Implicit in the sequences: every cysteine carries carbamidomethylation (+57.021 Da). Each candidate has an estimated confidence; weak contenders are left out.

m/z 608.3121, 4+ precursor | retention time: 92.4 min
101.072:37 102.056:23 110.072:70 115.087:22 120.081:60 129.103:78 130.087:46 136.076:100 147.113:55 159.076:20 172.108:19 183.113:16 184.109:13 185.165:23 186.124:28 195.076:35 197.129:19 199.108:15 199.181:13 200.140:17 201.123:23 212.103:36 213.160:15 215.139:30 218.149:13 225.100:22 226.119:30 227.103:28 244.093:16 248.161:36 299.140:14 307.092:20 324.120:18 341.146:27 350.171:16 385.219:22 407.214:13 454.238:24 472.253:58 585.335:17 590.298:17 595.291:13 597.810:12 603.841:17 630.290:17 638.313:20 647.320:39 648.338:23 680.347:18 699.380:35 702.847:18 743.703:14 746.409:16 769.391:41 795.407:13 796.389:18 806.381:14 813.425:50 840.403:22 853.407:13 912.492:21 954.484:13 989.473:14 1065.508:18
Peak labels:
147.113,y1 +K
248.161,y2 +T
385.219,y3 +H
472.253,y4 +S
585.335,y5 +I
699.380,y6 +N
813.425,y7 +N
407.214,y7^2
912.492,y8 +V
597.810,y11^2 +GPQ
212.103,b2 +NP
341.146,b3 +E
647.320,b11^2
129.103,y1-H2O
130.087,y1-NH3
795.407,y7-H2O
796.389,y7-NH3
195.076,b2-NH3
324.120,b3-NH3
638.313,b6-H2O
184.109,a2
183.113,IS-H2O internal
197.129,IT-H2O internal
199.108,PE-CO internal
201.123,IS internal
215.139,IT internal
225.100,SH internal
226.119,PQ internal
227.103,PE internal
101.072,Imm-Q
102.056,Imm-E
110.072,Imm-H
120.081,Imm-F
136.076,Imm-Y
Likeliest peptide: NPEITTNRFYGPQVNNISHTK, near certain
Modifications: none
Chemical formula: C106H164N32O34
Theoretical neutral mass: 2429.2088 Da
Precursor mass error: +4.3 ppm
Backbone bonds with an ion: 12 of 20
Protein's organism: Homo sapiens
Order not shown by the fragments: N1-P2, I4-Y10, P12-Q13

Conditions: The origin of the sample is Homo sapiens. The sample: method: Q Exactive, LC-MS/MS. Protease for the digest: trypsin. Fragment ions were generated by HCD.